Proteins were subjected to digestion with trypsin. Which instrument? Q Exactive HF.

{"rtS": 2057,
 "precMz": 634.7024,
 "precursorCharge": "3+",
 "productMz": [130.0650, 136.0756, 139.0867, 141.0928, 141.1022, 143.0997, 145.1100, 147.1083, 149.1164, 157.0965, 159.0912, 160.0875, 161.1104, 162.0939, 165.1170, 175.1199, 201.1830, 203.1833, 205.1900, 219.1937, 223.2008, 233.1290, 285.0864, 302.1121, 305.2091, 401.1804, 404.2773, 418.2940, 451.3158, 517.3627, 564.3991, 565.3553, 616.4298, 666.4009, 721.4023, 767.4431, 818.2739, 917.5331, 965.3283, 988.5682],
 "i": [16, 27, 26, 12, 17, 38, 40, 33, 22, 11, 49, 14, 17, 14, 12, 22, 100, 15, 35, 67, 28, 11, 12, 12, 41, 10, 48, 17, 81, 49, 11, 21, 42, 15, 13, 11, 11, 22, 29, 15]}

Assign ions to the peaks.
y1 +K(itraq8) at 451.3158; y2 +N at 565.3553; y3 +T at 666.4009; y4 +T at 767.4431; b1 +(itraq8)-V at 404.2773; b2 +I at 517.3627; b3 +V at 616.4298; b5 +WD at 917.5331; b6 +A at 988.5682; VWD internal at 401.1804; immonium W at 159.0912; tag ion at 305.2091

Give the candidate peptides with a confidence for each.
(itraq8)-VIVWDAFTTNK(itraq8)
ID confidence: firm, 99%

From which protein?
Guanine nucleotide binding protein (G protein), beta 5a (A0A3Q1GFG2), residues 95 to 105.

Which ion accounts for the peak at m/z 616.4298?
The peak at m/z 616.4298 is b3: the first 3 residues (VIV), charge 1+.

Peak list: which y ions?
y1, y2, y3 and y4.